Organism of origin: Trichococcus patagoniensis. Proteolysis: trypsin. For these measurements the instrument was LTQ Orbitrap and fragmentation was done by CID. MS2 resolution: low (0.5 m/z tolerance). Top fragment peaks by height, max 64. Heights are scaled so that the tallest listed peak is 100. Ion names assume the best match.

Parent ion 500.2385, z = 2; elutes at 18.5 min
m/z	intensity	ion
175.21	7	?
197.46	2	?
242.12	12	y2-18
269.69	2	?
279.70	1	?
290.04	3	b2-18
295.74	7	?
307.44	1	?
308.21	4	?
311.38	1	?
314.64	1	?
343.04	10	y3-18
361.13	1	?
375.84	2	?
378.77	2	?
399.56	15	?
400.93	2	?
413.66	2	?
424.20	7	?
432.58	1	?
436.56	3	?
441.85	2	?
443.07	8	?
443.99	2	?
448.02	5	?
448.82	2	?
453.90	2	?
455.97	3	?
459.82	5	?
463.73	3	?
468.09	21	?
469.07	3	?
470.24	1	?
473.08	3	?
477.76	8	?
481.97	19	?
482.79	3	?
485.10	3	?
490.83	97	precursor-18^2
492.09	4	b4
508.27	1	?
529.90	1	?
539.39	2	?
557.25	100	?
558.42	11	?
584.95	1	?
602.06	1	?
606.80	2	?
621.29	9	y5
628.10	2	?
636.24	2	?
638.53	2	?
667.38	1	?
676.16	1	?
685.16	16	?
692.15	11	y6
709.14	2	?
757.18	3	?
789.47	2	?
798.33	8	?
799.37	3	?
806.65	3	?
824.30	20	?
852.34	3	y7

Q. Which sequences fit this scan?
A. M(+15.99)C(+57.02)ALM(+15.99)TLK
Confidence in the match: firm